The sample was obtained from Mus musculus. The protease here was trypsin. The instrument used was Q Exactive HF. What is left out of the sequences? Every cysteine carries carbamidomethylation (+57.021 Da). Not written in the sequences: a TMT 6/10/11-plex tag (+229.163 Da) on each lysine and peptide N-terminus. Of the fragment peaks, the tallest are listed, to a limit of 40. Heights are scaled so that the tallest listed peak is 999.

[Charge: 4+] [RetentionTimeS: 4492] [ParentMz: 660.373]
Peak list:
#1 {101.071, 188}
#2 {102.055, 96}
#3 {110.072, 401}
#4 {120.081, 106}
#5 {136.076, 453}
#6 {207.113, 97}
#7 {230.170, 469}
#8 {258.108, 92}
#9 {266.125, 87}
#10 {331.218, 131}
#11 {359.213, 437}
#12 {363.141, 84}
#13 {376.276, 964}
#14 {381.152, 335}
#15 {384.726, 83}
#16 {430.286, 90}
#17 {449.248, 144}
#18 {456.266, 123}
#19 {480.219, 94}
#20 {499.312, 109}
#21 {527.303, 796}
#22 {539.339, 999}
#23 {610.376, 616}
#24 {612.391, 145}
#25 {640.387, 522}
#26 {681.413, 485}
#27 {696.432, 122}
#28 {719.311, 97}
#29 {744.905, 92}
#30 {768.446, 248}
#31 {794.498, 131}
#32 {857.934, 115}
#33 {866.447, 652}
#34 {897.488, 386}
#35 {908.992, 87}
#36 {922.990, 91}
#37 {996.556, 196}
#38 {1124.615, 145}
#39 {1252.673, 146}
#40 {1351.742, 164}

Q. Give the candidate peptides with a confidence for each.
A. EPALQEVQQVHQDILAAYK [99%]

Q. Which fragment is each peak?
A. 376.276: y1; 539.339: y2; 610.376: y3; 681.413: y4; 794.498: y5; 359.213: b1; 456.266: b2; 527.303: b3; 640.387: b4; 768.446: b5; 897.488: b6; 996.556: b7; 1124.615: b8; 1252.673: b9; 1351.742: b10; 744.905: b11(2+); 866.447: b13(2+); 922.990: b14(2+); 857.934: b13-NH3(2+); 331.218: a1; 499.312: a3; 612.391: a4; 258.108: int QE; 266.125: int HQ; 381.152: int HQD; 480.219: int VHQD; 101.071: immonium Q; 102.055: immonium E; 110.072: immonium H; 136.076: immonium Y; 230.170: intact tag

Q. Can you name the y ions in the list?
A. y1, y2, y3, y4 and y5.

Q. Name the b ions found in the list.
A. b1, b2, b3, b4, b5, b6, b7, b8, b9, b10, b11, b13 and b14.

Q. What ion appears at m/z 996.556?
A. m/z 996.556 = b7; the first 7 residues (EPALQEV), charge 1+.

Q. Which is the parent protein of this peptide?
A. Syncoilin (Sync, Q9EPM5), residues 194 to 212.